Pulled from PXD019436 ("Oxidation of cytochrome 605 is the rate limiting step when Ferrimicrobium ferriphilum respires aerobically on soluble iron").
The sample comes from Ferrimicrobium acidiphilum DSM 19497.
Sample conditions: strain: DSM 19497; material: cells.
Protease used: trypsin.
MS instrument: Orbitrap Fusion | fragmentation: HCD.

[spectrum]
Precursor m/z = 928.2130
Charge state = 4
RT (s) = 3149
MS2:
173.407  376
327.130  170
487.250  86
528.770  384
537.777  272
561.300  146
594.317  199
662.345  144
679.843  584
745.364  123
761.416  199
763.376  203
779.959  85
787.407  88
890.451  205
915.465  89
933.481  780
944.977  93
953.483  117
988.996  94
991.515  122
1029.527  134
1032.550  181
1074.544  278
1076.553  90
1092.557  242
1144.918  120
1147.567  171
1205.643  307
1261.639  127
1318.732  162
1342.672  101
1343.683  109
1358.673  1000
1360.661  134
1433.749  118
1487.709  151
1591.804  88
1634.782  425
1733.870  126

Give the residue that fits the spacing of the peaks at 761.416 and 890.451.
Gap of 129.035 observed, consistent with residue mass 129.043 for glutamate (E).

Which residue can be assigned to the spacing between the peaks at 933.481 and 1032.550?
The peaks are 99.069 apart, matching valine (V) with residue mass 99.068.

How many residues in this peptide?
Residue count: 32.

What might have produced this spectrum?
RLFNMVETTILDGTQWAVFEPNDVGLW[+15.9949]EGVTR
Probability: 90%

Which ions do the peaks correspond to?
561.300,y5
763.376,y6
933.481,y8
1032.550,y9
1147.567,y10
1261.639,y11
1358.673,y12
679.843,y12++
1487.709,y13
1634.782,y14
1733.870,y15
662.345,b5
761.416,b6
890.451,b7
991.515,b8
1092.557,b9
1205.643,b10
1318.732,b11
1433.749,b12
1591.804,b14
953.483,b16++
988.996,b17++
745.364,y6-H2O
915.465,y8-H2O
487.250,b8-H2O++
1074.544,b9-H2O
537.777,b9-H2O++
594.317,b10-H2O++
787.407,b14-H2O++
944.977,b16-NH3++
1029.527,b18-H2O++
327.130,int PND

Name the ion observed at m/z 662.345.
The annotation at m/z 662.345 is b5, which stands for the first 5 residues (RLFNM), charge 1+.

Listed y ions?
y5, y6, y8, y9, y10, y11, y12, y13, y14 and y15.

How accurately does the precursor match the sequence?
Calculation gives m/z 928.2134, hence an error of -0.5 ppm.

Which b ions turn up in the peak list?
b5, b6, b7, b8, b9, b10, b11, b12, b14, b16 and b17.